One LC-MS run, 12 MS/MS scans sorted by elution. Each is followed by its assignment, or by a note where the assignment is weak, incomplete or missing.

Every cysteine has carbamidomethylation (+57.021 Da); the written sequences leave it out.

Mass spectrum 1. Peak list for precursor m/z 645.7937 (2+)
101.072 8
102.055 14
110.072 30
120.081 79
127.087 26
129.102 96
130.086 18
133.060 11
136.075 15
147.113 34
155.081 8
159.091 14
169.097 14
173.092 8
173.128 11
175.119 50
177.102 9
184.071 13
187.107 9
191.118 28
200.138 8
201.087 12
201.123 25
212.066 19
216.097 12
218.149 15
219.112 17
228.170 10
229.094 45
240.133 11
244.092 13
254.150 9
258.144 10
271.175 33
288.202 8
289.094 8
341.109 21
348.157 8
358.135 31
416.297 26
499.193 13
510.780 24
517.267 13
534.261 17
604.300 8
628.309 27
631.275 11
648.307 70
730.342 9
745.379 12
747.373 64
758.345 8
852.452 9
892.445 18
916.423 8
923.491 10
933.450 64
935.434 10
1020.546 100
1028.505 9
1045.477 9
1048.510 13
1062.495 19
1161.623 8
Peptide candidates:
#1 NNEWVNSQSGR, probability 0.99
Peak annotations:
101.072 8 Imm-Q
102.055 14 Imm-E
110.072 30 ?
120.081 79 ?
127.087 26 ?
129.102 96 ?
130.086 18 ?
133.060 11 ?
136.075 15 ?
147.113 34 ?
155.081 8 ?
159.091 14 Imm-W
169.097 14 ?
173.092 8 ?
173.128 11 ?
175.119 50 y1
177.102 9 ?
184.071 13 ?
187.107 9 ?
191.118 28 ?
200.138 8 ?
201.087 12 ?
201.123 25 ?
212.066 19 b2-NH3
216.097 12 ?
218.149 15 ?
219.112 17 ?
228.170 10 ?
229.094 45 b2
240.133 11 ?
244.092 13 ?
254.150 9 ?
258.144 10 ?
271.175 33 ?
288.202 8 ?
289.094 8 ?
341.109 21 b3-NH3
348.157 8 ?
358.135 31 b3
416.297 26 ?
499.193 13 ?
510.780 24 ?
517.267 13 ?
534.261 17 y5
604.300 8 ?
628.309 27 ?
631.275 11 y6-NH3
648.307 70 y6
730.342 9 y7-NH3
745.379 12 ?
747.373 64 y7
758.345 8 ?
852.452 9 ?
892.445 18 ?
916.423 8 y8-NH3
923.491 10 ?
933.450 64 y8
935.434 10 ?
1020.546 100 ?
1028.505 9 ?
1045.477 9 y9-NH3
1048.510 13 ?
1062.495 19 y9
1161.623 8 ?

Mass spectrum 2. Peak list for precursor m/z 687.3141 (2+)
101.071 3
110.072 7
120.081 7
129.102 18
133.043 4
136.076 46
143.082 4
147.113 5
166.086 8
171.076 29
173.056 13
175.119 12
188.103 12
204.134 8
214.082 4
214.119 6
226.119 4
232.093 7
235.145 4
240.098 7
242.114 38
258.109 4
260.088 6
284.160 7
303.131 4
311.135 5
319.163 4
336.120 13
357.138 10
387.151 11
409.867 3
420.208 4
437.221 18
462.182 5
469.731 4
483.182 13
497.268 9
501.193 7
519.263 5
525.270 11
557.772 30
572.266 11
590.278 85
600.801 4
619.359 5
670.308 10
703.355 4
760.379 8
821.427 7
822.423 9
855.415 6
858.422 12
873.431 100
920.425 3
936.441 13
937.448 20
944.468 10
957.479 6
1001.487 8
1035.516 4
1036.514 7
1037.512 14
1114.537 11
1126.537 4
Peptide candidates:
#1 DGSP[+15.9949]GAP[+15.9949]GLP[+15.9949]GTDGK, probability 0.75
#2 none of these, probability 0.25
Peak annotations:
101.071 3 ?
110.072 7 ?
120.081 7 ?
129.102 18 y1-H2O
133.043 4 ?
136.076 46 ?
143.082 4 P[+15.9949]G-CO internal
147.113 5 y1
166.086 8 ?
171.076 29 P[+15.9949]G internal
173.056 13 b2
175.119 12 ?
188.103 12 ?
204.134 8 y2
214.082 4 ?
214.119 6 ?
226.119 4 ?
232.093 7 a3
235.145 4 ?
240.098 7 GSP[+15.9949]-H2O internal
242.114 38 P[+15.9949]GA internal
258.109 4 GSP[+15.9949] internal
260.088 6 b3
284.160 7 P[+15.9949]GL internal
303.131 4 ?
311.135 5 ?
319.163 4 y3
336.120 13 ?
357.138 10 ?
387.151 11 P[+15.9949]GTD internal
409.867 3 ?
420.208 4 y4
437.221 18 y9++
462.182 5 ?
469.731 4 ?
483.182 13 b6-H2O
497.268 9 ?
501.193 7 b6
519.263 5 ?
525.270 11 P[+15.9949]GAP[+15.9949]GL internal
557.772 30 y12++
572.266 11 y6-H2O
590.278 85 y6
600.801 4 ?
619.359 5 ?
670.308 10 ?
703.355 4 y7
760.379 8 y8
821.427 7 ?
822.423 9 ?
855.415 6 y9-H2O
858.422 12 ?
873.431 100 y9
920.425 3 ?
936.441 13 ?
937.448 20 ?
944.468 10 y10
957.479 6 ?
1001.487 8 y11
1035.516 4 ?
1036.514 7 ?
1037.512 14 ?
1114.537 11 y12
1126.537 4 ?

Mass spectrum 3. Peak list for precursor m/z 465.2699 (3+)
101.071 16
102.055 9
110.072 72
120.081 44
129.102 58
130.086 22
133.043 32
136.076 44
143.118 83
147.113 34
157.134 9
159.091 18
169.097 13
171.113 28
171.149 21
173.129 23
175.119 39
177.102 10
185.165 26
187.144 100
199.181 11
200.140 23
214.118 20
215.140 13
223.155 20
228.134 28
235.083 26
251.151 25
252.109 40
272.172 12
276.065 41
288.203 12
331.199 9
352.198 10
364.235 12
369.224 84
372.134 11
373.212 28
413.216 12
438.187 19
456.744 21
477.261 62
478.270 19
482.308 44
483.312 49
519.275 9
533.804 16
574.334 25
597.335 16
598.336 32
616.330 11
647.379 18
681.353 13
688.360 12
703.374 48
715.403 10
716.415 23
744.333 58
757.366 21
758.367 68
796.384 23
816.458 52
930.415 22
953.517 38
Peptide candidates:
#1 VNLIHIESRPSK selected as M+1, probability 0.99
Peak annotations:
101.071 16 ?
102.055 9 Imm-E
110.072 72 Imm-H
120.081 44 ?
129.102 58 y1-H2O
130.086 22 y1-NH3
133.043 32 ?
136.076 44 ?
143.118 83 ?
147.113 34 y1
157.134 9 ?
159.091 18 ?
169.097 13 ?
171.113 28 ?
171.149 21 ?
173.129 23 ?
175.119 39 ?
177.102 10 ?
185.165 26 ?
187.144 100 ?
199.181 11 ?
200.140 23 ?
214.118 20 b2
215.140 13 ?
223.155 20 ?
228.134 28 ?
235.083 26 ?
251.151 25 ?
252.109 40 ?
272.172 12 ?
276.065 41 ?
288.203 12 ?
331.199 9 y3
352.198 10 ?
364.235 12 LIH internal
369.224 84 ?
372.134 11 ?
373.212 28 ?
413.216 12 ?
438.187 19 ?
456.744 21 ?
477.261 62 y8++
478.270 19 ?
482.308 44 ?
483.312 49 ?
519.275 9 ?
533.804 16 y9++
574.334 25 y5
597.335 16 ?
598.336 32 ?
616.330 11 ?
647.379 18 ?
681.353 13 ?
688.360 12 ?
703.374 48 y6
715.403 10 ?
716.415 23 ?
744.333 58 ?
757.366 21 ?
758.367 68 ?
796.384 23 ?
816.458 52 y7
930.415 22 ?
953.517 38 y8

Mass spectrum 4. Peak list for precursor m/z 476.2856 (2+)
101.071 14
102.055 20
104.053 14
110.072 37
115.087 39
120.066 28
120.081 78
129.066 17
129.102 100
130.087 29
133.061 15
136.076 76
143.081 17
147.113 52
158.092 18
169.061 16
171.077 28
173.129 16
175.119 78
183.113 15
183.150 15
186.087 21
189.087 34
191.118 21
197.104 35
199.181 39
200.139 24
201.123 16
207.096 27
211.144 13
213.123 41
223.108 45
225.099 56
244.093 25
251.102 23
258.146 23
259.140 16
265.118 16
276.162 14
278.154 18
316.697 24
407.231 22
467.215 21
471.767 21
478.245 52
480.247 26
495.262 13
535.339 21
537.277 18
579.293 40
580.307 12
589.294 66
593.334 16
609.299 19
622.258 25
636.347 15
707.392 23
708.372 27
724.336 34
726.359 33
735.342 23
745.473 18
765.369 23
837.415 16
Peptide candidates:
#1 KHGVIPLST, probability 0.65
#2 none of these, probability 0.35
Peak annotations:
101.071 14 ?
102.055 20 y1-H2O
104.053 14 ?
110.072 37 Imm-H
115.087 39 ?
120.066 28 y1
120.081 78 ?
129.066 17 ?
129.102 100 ?
130.087 29 ?
133.061 15 ?
136.076 76 ?
143.081 17 ?
147.113 52 ?
158.092 18 ?
169.061 16 ?
171.077 28 ?
173.129 16 ?
175.119 78 ?
183.113 15 ?
183.150 15 ?
186.087 21 ?
189.087 34 y2-H2O
191.118 21 ?
197.104 35 ?
199.181 39 ?
200.139 24 ?
201.123 16 ?
207.096 27 y2
211.144 13 ?
213.123 41 ?
223.108 45 ?
225.099 56 ?
244.093 25 ?
251.102 23 ?
258.146 23 ?
259.140 16 ?
265.118 16 ?
276.162 14 ?
278.154 18 ?
316.697 24 b6++
407.231 22 ?
467.215 21 ?
471.767 21 ?
478.245 52 ?
480.247 26 ?
495.262 13 ?
535.339 21 b5
537.277 18 ?
579.293 40 ?
580.307 12 ?
589.294 66 ?
593.334 16 ?
609.299 19 ?
622.258 25 ?
636.347 15 ?
707.392 23 ?
708.372 27 ?
724.336 34 ?
726.359 33 ?
735.342 23 ?
745.473 18 b7
765.369 23 ?
837.415 16 ?

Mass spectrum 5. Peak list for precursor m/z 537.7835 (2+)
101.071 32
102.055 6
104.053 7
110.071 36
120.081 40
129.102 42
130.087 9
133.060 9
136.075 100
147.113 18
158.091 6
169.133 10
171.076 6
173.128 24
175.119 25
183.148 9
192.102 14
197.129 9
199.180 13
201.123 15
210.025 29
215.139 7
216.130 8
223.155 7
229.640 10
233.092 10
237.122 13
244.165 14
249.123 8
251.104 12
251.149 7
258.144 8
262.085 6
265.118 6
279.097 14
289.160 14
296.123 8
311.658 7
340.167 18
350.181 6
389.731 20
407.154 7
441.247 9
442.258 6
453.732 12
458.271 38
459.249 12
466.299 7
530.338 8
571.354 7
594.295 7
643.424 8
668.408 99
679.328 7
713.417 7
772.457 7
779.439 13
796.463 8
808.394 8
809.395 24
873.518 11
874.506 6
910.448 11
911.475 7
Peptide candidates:
#1 YDQPLPVSR, probability 0.99
Peak annotations:
101.071 32 Imm-Q
102.055 6 ?
104.053 7 ?
110.071 36 ?
120.081 40 ?
129.102 42 ?
130.087 9 ?
133.060 9 ?
136.075 100 Imm-Y
147.113 18 ?
158.091 6 y1-NH3
169.133 10 ?
171.076 6 ?
173.128 24 ?
175.119 25 y1
183.148 9 ?
192.102 14 ?
197.129 9 ?
199.180 13 ?
201.123 15 ?
210.025 29 ?
215.139 7 ?
216.130 8 ?
223.155 7 ?
229.640 10 y4++
233.092 10 ?
237.122 13 ?
244.165 14 ?
249.123 8 ?
251.104 12 a2
251.149 7 ?
258.144 8 ?
262.085 6 ?
265.118 6 ?
279.097 14 b2
289.160 14 ?
296.123 8 ?
311.658 7 ?
340.167 18 ?
350.181 6 ?
389.731 20 y7-H2O++
407.154 7 b3
441.247 9 y4-NH3
442.258 6 ?
453.732 12 ?
458.271 38 y4
459.249 12 ?
466.299 7 ?
530.338 8 ?
571.354 7 y5
594.295 7 ?
643.424 8 ?
668.408 99 y6
679.328 7 ?
713.417 7 ?
772.457 7 ?
779.439 13 y7-NH3
796.463 8 y7
808.394 8 ?
809.395 24 ?
873.518 11 ?
874.506 6 ?
910.448 11 ?
911.475 7 ?

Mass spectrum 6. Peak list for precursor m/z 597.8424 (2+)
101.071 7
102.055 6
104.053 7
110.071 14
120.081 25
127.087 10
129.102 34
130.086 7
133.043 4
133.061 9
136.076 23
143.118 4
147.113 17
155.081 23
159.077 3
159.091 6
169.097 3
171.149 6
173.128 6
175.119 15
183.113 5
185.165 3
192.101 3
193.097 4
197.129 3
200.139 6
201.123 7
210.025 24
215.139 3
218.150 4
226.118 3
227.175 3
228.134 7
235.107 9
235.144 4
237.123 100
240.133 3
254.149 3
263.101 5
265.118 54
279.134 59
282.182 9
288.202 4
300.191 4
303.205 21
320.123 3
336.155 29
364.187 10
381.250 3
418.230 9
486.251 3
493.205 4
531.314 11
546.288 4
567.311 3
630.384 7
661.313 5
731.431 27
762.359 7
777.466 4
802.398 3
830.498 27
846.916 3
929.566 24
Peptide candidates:
#1 TYVVTVIDGVK selected as M+1, probability 0.99
Peak annotations:
101.071 7 ?
102.055 6 ?
104.053 7 ?
110.071 14 ?
120.081 25 ?
127.087 10 ?
129.102 34 y1-H2O
130.086 7 y1-NH3
133.043 4 ?
133.061 9 ?
136.076 23 Imm-Y
143.118 4 ?
147.113 17 y1
155.081 23 ?
159.077 3 ?
159.091 6 ?
169.097 3 ?
171.149 6 ?
173.128 6 VT-CO internal
175.119 15 ?
183.113 5 VT-H2O internal
185.165 3 ?
192.101 3 ?
193.097 4 ?
197.129 3 ?
200.139 6 ?
201.123 7 VT internal
210.025 24 ?
215.139 3 ?
218.150 4 ?
226.118 3 ?
227.175 3 ?
228.134 7 ?
235.107 9 ?
235.144 4 ?
237.123 100 a2
240.133 3 ?
254.149 3 ?
263.101 5 ?
265.118 54 b2
279.134 59 ?
282.182 9 VVT-H2O internal
288.202 4 ?
300.191 4 VVT internal
303.205 21 y3
320.123 3 ?
336.155 29 ?
364.187 10 b3
381.250 3 ?
418.230 9 y4
486.251 3 ?
493.205 4 ?
531.314 11 y5
546.288 4 b5-H2O
567.311 3 ?
630.384 7 y6
661.313 5 ?
731.431 27 y7
762.359 7 ?
777.466 4 ?
802.398 3 ?
830.498 27 y8
846.916 3 ?
929.566 24 y9

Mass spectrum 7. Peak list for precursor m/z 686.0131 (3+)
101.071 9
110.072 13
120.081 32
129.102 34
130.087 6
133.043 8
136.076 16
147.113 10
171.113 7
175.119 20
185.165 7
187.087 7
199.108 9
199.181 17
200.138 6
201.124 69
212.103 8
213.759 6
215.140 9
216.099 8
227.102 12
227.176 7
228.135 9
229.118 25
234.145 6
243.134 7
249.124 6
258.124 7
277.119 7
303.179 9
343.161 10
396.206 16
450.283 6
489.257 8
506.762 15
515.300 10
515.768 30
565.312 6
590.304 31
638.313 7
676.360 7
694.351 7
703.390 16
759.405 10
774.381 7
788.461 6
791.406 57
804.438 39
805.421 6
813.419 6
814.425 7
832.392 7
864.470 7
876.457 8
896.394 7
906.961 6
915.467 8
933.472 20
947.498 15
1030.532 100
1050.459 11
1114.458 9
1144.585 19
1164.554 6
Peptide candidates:
#1 KLLDGMFAACGVPEDKFR selected as M+2, probability 0.99
Peak annotations:
101.071 9 ?
110.072 13 ?
120.081 32 Imm-F
129.102 34 ?
130.087 6 ?
133.043 8 Imm-C(cam)
136.076 16 ?
147.113 10 ?
171.113 7 ?
175.119 20 y1
185.165 7 ?
187.087 7 ?
199.108 9 ?
199.181 17 ?
200.138 6 ?
201.124 69 ?
212.103 8 ?
213.759 6 ?
215.140 9 ?
216.099 8 ?
227.102 12 ?
227.176 7 ?
228.135 9 ?
229.118 25 ?
234.145 6 ?
243.134 7 ?
249.124 6 ?
258.124 7 ?
277.119 7 ?
303.179 9 ?
343.161 10 ?
396.206 16 y6++
450.283 6 y3
489.257 8 ?
506.762 15 ?
515.300 10 ?
515.768 30 ?
565.312 6 y4
590.304 31 ?
638.313 7 ?
676.360 7 ?
694.351 7 y5
703.390 16 ?
759.405 10 ?
774.381 7 y6-NH3
788.461 6 ?
791.406 57 y6
804.438 39 ?
805.421 6 b7
813.419 6 ?
814.425 7 ?
832.392 7 ?
864.470 7 ?
876.457 8 b8
896.394 7 ?
906.961 6 ?
915.467 8 ?
933.472 20 ?
947.498 15 b9
1030.532 100 ?
1050.459 11 ?
1114.458 9 ?
1144.585 19 ?
1164.554 6 b11

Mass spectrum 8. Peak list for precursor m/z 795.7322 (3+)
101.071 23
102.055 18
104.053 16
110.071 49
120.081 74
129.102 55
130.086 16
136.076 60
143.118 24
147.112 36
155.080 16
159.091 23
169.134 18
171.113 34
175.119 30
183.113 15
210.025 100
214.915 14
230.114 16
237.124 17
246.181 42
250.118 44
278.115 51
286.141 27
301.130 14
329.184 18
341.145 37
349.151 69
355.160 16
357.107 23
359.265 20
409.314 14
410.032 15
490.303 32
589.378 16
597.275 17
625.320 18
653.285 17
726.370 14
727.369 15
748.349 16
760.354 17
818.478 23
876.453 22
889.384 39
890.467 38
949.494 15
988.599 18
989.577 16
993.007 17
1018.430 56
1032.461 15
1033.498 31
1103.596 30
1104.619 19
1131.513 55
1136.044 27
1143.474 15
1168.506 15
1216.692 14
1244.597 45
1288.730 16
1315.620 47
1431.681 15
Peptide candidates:
#1 LGDNSEQSEHALDGLTQVMIVK selected as M+1, probability 0.99
Peak annotations:
101.071 23 Imm-Q
102.055 18 Imm-E
104.053 16 Imm-M
110.071 49 Imm-H
120.081 74 ?
129.102 55 y1-H2O
130.086 16 y1-NH3
136.076 60 ?
143.118 24 a2
147.112 36 y1
155.080 16 ?
159.091 23 ?
169.134 18 ?
171.113 34 b2
175.119 30 ?
183.113 15 ?
210.025 100 ?
214.915 14 ?
230.114 16 ?
237.124 17 ?
246.181 42 y2
250.118 44 ?
278.115 51 ?
286.141 27 b3
301.130 14 ?
329.184 18 TQV internal
341.145 37 ?
349.151 69 ?
355.160 16 ?
357.107 23 ?
359.265 20 y3
409.314 14 ?
410.032 15 ?
490.303 32 y4
589.378 16 y5
597.275 17 ?
625.320 18 ?
653.285 17 ?
726.370 14 ?
727.369 15 ?
748.349 16 ?
760.354 17 ?
818.478 23 y7
876.453 22 y16-NH3++
889.384 39 ?
890.467 38 ?
949.494 15 y17++
988.599 18 y9
989.577 16 ?
993.007 17 y18++
1018.430 56 ?
1032.461 15 ?
1033.498 31 ?
1103.596 30 y10
1104.619 19 ?
1131.513 55 ?
1136.044 27 y21++
1143.474 15 ?
1168.506 15 b11
1216.692 14 y11
1244.597 45 ?
1288.730 16 ?
1315.620 47 ?
1431.681 15 ?

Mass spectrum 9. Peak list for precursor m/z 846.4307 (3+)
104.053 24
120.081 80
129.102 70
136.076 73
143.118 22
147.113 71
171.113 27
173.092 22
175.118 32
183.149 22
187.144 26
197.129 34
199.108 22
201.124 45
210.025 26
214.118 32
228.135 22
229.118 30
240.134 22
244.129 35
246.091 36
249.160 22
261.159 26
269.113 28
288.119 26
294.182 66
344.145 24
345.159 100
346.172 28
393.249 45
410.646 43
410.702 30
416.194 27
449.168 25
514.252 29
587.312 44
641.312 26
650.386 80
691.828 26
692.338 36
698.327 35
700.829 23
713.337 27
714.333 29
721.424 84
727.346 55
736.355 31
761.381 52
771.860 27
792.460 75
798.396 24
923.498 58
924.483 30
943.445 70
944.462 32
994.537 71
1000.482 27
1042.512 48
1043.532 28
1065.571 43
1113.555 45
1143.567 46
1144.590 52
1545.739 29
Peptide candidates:
#1 ITESRPGSDVAGETAAAMAAGSLVFK selected as M+1, probability 0.99
Peak annotations:
104.053 24 Imm-M
120.081 80 Imm-F
129.102 70 y1-H2O
136.076 73 ?
143.118 22 VA-CO internal
147.113 71 y1
171.113 27 VA internal
173.092 22 TA internal
175.118 32 ?
183.149 22 ?
187.144 26 a2
197.129 34 y3++
199.108 22 ?
201.124 45 SL internal
210.025 26 ?
214.118 32 AAA internal
228.135 22 VAG internal
229.118 30 ?
240.134 22 ?
244.129 35 TAA internal
246.091 36 ?
249.160 22 ?
261.159 26 ?
269.113 28 ?
288.119 26 GET internal
294.182 66 y2
344.145 24 ?
345.159 100 AAAM internal
346.172 28 ?
393.249 45 y3
410.646 43 ?
410.702 30 ?
416.194 27 ?
449.168 25 ?
514.252 29 ?
587.312 44 b5
641.312 26 b13-H2O++
650.386 80 y6
691.828 26 b14-H2O++
692.338 36 ?
698.327 35 ?
700.829 23 b14++
713.337 27 ?
714.333 29 ?
721.424 84 y7
727.346 55 b15-H2O++
736.355 31 b15++
761.381 52 ?
771.860 27 b16++
792.460 75 y8
798.396 24 b17-H2O++
923.498 58 y9
924.483 30 ?
943.445 70 b9
944.462 32 ?
994.537 71 y10
1000.482 27 ?
1042.512 48 b10
1043.532 28 ?
1065.571 43 y11
1113.555 45 b11
1143.567 46 ?
1144.590 52 ?
1545.739 29 ?

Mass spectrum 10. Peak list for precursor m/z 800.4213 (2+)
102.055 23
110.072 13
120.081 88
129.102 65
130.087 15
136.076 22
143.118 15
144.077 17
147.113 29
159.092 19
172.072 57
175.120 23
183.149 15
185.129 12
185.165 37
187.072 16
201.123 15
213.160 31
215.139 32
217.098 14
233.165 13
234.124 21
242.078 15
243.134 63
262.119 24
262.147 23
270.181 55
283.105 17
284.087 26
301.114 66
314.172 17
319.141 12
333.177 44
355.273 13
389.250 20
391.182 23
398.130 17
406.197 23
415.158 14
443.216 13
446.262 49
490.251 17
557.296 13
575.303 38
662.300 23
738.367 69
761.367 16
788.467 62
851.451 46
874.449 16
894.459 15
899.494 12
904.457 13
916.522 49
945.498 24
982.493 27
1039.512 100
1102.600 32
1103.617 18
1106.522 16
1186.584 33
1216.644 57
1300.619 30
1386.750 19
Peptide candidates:
#1 VE[+14.0157]IEAVAIVGDVKDE, probability 0.40
#2 none of these, probability 0.60
Peak annotations:
102.055 23 Imm-E
110.072 13 ?
120.081 88 ?
129.102 65 ?
130.087 15 ?
136.076 22 ?
143.118 15 ?
144.077 17 ?
147.113 29 ?
159.092 19 ?
172.072 57 ?
175.120 23 ?
183.149 15 ?
185.129 12 ?
185.165 37 ?
187.072 16 ?
201.123 15 ?
213.160 31 ?
215.139 32 a2
217.098 14 ?
233.165 13 ?
234.124 21 ?
242.078 15 ?
243.134 63 b2
262.119 24 ?
262.147 23 ?
270.181 55 ?
283.105 17 ?
284.087 26 ?
301.114 66 ?
314.172 17 ?
319.141 12 ?
333.177 44 ?
355.273 13 ?
389.250 20 ?
391.182 23 y3
398.130 17 ?
406.197 23 ?
415.158 14 ?
443.216 13 ?
446.262 49 ?
490.251 17 y4
557.296 13 ?
575.303 38 ?
662.300 23 y6
738.367 69 ?
761.367 16 y7
788.467 62 ?
851.451 46 ?
874.449 16 y8
894.459 15 ?
899.494 12 ?
904.457 13 ?
916.522 49 ?
945.498 24 y9
982.493 27 ?
1039.512 100 ?
1102.600 32 ?
1103.617 18 ?
1106.522 16 ?
1186.584 33 ?
1216.644 57 ?
1300.619 30 ?
1386.750 19 ?

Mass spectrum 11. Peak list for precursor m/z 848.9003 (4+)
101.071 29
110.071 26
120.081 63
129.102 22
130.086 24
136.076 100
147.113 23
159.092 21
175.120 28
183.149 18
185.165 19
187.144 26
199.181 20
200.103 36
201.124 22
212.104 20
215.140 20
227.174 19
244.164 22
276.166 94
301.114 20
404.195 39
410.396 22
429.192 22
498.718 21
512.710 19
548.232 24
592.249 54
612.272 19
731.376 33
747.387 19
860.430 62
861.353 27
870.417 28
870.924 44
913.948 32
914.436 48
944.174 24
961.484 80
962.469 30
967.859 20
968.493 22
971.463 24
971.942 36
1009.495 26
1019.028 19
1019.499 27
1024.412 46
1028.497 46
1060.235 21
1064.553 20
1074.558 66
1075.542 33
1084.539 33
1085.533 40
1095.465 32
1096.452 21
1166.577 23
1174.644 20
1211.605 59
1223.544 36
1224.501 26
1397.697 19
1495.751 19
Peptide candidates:
#1 SFHGYPDGYAQLIDSPNMWHITPMQIDTR selected as M+2, probability 0.55
#2 SFHGYPDGYAQLIDSPN[+0.9840]MWHITPMQIDTR selected as M+1, probability 0.40
Peak annotations under the best match:
101.071 29 Imm-Q
110.071 26 Imm-H
120.081 63 Imm-F
129.102 22 ?
130.086 24 ?
136.076 100 Imm-Y
147.113 23 ?
159.092 21 Imm-W
175.120 28 y1
183.149 18 ?
185.165 19 ?
187.144 26 IT-CO internal
199.181 20 LI-CO internal
200.103 36 AQ internal
201.124 22 ?
212.104 20 PN internal
215.140 20 IT internal
227.174 19 LI internal
244.164 22 ?
276.166 94 y2
301.114 20 ?
404.195 39 ?
410.396 22 ?
429.192 22 b4
498.718 21 ?
512.710 19 b9++
548.232 24 b10++
592.249 54 b5
612.272 19 ?
731.376 33 ?
747.387 19 ?
860.430 62 y7
861.353 27 b8
870.417 28 y14++
870.924 44 y14++ M+1
913.948 32 y15++
914.436 48 ?
944.174 24 ?
961.484 80 y8
962.469 30 ?
967.859 20 ?
968.493 22 ?
971.463 24 y16++
971.942 36 ?
1009.495 26 ?
1019.028 19 ?
1019.499 27 y17-NH3++
1024.412 46 b9
1028.497 46 ?
1060.235 21 ?
1064.553 20 ?
1074.558 66 y9
1075.542 33 y18-H2O++
1084.539 33 y18++
1085.533 40 ?
1095.465 32 b10
1096.452 21 ?
1166.577 23 ?
1174.644 20 ?
1211.605 59 y10
1223.544 36 ?
1224.501 26 ?
1397.697 19 y11
1495.751 19 ?

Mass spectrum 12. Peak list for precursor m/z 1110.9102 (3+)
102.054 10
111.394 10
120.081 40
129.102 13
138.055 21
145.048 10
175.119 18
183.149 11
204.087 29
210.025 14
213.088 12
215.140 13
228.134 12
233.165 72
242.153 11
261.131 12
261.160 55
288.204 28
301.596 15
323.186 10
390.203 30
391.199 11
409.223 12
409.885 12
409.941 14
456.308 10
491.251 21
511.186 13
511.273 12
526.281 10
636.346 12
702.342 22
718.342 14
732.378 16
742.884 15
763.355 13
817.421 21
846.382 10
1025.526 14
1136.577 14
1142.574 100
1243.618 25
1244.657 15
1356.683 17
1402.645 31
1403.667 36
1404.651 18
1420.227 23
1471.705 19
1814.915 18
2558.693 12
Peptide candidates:
#1 FIETPGSVAVYHTLPFVDLTPIDVNNSDLR selected as M+1, probability 0.90
Peak annotations:
102.054 10 Imm-E
111.394 10 ?
120.081 40 Imm-F
129.102 13 ?
138.055 21 ?
145.048 10 ?
175.119 18 y1
183.149 11 ?
204.087 29 ?
210.025 14 ?
213.088 12 ?
215.140 13 TL internal
228.134 12 ?
233.165 72 a2
242.153 11 ?
261.131 12 ?
261.160 55 b2
288.204 28 y2
301.596 15 ?
323.186 10 ?
390.203 30 b3
391.199 11 ?
409.223 12 ?
409.885 12 ?
409.941 14 ?
456.308 10 ?
491.251 21 b4
511.186 13 ?
511.273 12 ?
526.281 10 ?
636.346 12 ?
702.342 22 ?
718.342 14 y6
732.378 16 ?
742.884 15 ?
763.355 13 ?
817.421 21 y7
846.382 10 ?
1025.526 14 ?
1136.577 14 ?
1142.574 100 y10
1243.618 25 y11
1244.657 15 ?
1356.683 17 ?
1402.645 31 ?
1403.667 36 ?
1404.651 18 ?
1420.227 23 y26++
1471.705 19 ?
1814.915 18 y16
2558.693 12 ?

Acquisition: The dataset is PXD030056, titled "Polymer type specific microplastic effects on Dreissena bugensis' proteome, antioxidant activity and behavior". Species: Dreissena rostriformis bugensis. Recorded for this sample: material: digestive gland. Protease: trypsin. These spectra were measured on Q Exactive HF-X.